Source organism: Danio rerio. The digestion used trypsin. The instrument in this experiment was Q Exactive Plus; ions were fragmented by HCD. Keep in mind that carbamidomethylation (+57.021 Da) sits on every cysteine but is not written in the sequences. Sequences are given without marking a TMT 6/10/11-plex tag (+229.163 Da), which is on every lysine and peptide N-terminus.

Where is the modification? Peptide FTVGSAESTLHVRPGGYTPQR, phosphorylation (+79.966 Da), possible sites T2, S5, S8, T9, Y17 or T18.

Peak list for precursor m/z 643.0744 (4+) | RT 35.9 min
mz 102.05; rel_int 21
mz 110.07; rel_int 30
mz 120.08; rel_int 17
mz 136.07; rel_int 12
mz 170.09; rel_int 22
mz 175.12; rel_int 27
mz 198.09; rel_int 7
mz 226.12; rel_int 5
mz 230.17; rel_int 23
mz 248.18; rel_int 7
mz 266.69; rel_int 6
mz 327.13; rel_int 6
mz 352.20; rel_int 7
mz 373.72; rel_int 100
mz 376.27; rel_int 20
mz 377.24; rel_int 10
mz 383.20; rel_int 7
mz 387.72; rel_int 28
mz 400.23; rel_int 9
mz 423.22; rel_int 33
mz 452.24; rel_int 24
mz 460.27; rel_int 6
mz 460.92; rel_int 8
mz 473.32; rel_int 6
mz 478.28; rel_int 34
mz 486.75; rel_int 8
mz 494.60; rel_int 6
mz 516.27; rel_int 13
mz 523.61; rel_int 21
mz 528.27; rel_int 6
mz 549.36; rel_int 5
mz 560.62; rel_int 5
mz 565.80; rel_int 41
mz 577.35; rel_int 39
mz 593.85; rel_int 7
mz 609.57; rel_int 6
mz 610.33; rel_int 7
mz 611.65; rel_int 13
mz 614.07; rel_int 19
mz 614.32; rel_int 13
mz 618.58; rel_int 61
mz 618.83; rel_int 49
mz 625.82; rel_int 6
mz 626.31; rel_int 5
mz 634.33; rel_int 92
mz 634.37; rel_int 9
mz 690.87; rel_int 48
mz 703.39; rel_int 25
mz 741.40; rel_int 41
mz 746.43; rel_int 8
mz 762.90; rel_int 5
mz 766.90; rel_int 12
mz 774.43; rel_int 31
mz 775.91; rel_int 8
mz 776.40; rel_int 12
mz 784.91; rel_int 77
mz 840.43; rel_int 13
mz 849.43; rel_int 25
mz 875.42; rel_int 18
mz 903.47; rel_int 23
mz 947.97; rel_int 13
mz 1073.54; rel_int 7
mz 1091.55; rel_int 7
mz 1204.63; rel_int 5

The ions b2 at 478.28, b3 at 577.35 and b4 at 634.37 fit S5 and not T2. It is S5, and not S8, that fits y14^3 at 523.61, y14^2 at 784.91 and y15^2 at 849.43. Agreement with y13^2 at 741.40, y14^2 at 784.91 and y15^2 at 849.43 is found for S5 but not for T9. The answer is S5, corresponding to FTVGS[Phospho]AESTLHVRPGGYTPQR.

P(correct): 99%
Fragment annotation:
634.33: y11^2
784.91: y14^2
618.58: p-H3PO4^4
618.83: p-H3PO4^4 M+1
690.87: y12^2
565.80: y10^2
741.40: y13^2
577.35: b3
478.28: b2
423.22: y11^3
774.43: b6-H3PO4
110.07: immonium H
175.12: y1
703.39: b5-H3PO4
849.43: y15^2
903.47: b7-H3PO4
230.17: whole tag
523.61: y14^3
102.05: immonium E
875.42: y8
120.08: immonium F
840.43: y15-H2O^2
516.27: y9^2
947.97: y18-H3PO4^2
776.40: y14-NH3^2
136.07: immonium Y
377.24: b1
634.37: b4
400.23: y3
460.92: y12^3
775.91: y14-H2O^2
383.20: y3-NH3
352.20: internal-TLH
1091.55: b9-H3PO4
625.82: y11-NH3^2
460.27: b2-H2O
494.60: y13^3
226.12: internal-PQ
549.36: a3
1204.63: b10-H3PO4